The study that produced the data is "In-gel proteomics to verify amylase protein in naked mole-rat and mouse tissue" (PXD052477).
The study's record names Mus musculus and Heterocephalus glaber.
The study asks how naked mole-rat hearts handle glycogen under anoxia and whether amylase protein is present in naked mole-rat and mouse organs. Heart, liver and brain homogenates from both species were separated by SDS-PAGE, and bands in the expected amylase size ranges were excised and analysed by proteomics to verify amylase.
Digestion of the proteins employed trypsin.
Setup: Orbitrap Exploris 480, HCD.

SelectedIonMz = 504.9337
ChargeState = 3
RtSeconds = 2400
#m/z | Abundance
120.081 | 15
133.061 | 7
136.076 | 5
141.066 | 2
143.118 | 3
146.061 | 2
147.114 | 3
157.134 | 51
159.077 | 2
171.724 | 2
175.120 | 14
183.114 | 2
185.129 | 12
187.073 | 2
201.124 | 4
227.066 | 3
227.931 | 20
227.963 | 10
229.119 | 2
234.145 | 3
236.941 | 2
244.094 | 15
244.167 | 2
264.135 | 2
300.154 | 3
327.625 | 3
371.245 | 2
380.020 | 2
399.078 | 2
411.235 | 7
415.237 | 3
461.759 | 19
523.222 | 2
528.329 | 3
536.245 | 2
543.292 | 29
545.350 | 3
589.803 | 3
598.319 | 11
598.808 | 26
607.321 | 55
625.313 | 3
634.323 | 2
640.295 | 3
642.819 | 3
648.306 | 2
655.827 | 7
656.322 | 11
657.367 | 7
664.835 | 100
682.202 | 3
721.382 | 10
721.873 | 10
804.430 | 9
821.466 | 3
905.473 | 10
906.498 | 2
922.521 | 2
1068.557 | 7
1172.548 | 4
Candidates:
  ALDQYTFELTRR (secure, 99%)
Formula: C67H105N19O21; Monoisotopic mass: 1511.7732 Da; Precursor mass error: +4.0 ppm; Bond coverage: 8 of 11; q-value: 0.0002; Observed mass: 1511.779 Da
Matched peaks:
m/z 120.081: Imm-F
m/z 136.076: Imm-Y
m/z 157.134: a2
m/z 175.120: y1
m/z 185.129: b2
m/z 201.124: int. LD-28
m/z 229.119: int. LD
m/z 244.094: int. DQ
m/z 300.154: b3
m/z 411.235: y6^2+
m/z 415.237: y3-17
m/z 461.759: y7^2+
m/z 528.329: y4-17
m/z 543.292: y8^2+
m/z 545.350: y4
m/z 598.319: y9-18^2+
m/z 598.808: y9-17^2+
m/z 607.321: y9^2+
m/z 655.827: y10-18^2+
m/z 656.322: y10-17^2+
m/z 657.367: y5-17
m/z 664.835: y10^2+
m/z 721.382: y11^2+
m/z 804.430: y6-17
m/z 821.466: y6
m/z 922.521: y7
m/z 1068.557: y8-17